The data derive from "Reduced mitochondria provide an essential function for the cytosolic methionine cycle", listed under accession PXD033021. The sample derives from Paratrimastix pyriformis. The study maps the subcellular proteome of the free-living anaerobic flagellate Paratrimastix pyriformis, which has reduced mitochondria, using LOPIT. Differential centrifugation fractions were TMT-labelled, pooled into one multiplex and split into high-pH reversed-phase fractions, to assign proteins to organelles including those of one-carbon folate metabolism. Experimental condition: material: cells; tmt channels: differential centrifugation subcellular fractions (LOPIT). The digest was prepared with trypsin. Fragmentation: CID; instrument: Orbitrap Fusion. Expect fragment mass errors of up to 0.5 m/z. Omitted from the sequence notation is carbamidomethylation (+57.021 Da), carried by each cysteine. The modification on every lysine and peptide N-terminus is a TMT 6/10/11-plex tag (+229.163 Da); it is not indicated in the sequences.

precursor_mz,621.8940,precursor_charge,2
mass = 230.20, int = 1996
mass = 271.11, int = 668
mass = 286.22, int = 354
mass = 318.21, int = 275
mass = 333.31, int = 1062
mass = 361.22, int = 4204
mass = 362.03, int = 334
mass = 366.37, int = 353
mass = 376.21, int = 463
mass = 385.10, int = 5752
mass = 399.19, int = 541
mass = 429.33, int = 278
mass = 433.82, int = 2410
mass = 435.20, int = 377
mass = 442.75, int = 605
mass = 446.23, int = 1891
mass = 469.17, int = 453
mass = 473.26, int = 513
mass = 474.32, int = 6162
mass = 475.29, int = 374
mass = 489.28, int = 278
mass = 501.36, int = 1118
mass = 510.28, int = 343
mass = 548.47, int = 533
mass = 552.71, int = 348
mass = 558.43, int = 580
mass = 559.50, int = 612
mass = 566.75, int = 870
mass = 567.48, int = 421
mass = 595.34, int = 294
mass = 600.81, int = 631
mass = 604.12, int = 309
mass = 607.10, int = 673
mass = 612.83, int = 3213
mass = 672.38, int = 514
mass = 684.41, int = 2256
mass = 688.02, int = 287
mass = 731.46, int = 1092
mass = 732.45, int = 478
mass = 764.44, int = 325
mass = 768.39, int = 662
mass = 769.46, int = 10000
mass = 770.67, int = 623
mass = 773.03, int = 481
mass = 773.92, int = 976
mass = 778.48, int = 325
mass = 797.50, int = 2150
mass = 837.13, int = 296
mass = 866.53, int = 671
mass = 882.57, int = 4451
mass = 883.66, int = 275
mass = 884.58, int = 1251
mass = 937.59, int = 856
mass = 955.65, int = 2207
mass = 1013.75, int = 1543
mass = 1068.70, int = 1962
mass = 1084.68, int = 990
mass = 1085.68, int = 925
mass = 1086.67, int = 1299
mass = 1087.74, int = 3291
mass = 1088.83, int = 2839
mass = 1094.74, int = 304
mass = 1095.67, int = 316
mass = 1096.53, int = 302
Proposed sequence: MLPLISAIR (99%)
Share of listed intensity explained: 61% | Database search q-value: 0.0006 | Measured neutral mass: 1241.773 Da
Peak assignments:
y4	446.23
y5	559.50
y6	672.38
y7	769.46
y7(2+)	385.10
y8	882.57
b1	361.22
b2	474.32
b4	684.41
b5	797.50
b6	884.58
b7	955.65
b8	1068.70
y4-NH3	429.33
b6-H2O	866.53
b7-H2O	937.59
a1	333.31
parent-H2O(2+)	612.83
b1 13C	362.03
b2 13C	475.29
y8 13C	883.66